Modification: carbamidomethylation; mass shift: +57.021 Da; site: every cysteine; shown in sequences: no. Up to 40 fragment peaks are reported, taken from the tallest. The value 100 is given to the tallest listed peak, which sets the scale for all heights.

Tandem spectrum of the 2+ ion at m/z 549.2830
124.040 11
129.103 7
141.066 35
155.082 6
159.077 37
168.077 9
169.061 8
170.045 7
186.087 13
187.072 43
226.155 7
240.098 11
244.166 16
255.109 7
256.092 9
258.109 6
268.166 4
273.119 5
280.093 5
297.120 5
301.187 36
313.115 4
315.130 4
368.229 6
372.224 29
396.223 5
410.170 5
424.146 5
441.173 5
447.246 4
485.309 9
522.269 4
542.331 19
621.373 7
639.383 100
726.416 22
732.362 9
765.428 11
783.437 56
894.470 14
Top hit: GEQGSPGLAGPK
Reliability: 99%
Modified residues: none | Elemental formula: C46H76N14O17 | Precursor error: +0.1 ppm | Backbone bonds with an ion: 9 of 11 | From protein: Macrophage receptor MARCO (MARCO, Q9UEW3) | Neutral mass: 1096.551 Da | Order not shown by the fragments: G1-E2, P11-K12
Assigned peaks:
244.17 y2
301.19 y3
372.22 y4
485.31 y5
542.33 y6
639.38 y7
726.42 y8
783.44 y9
187.07 b2
315.13 b3
129.10 y1-H2O
226.16 y2-H2O
765.43 y9-H2O
894.47 y10-NH3
447.25 y10-H2O^2+
169.06 b2-H2O
297.12 b3-H2O
441.17 b5-H2O
159.08 a2
155.08 internal PG
186.09 internal QG
240.10 internal EQ-H2O
255.11 internal QGS-H2O
258.11 internal EQ
268.17 internal PGL
273.12 internal QGS
396.22 internal PGLAG

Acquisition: Sampled organism(s): Homo sapiens. Proteins were subjected to digestion with trypsin. MS/MS fragmentation: HCD.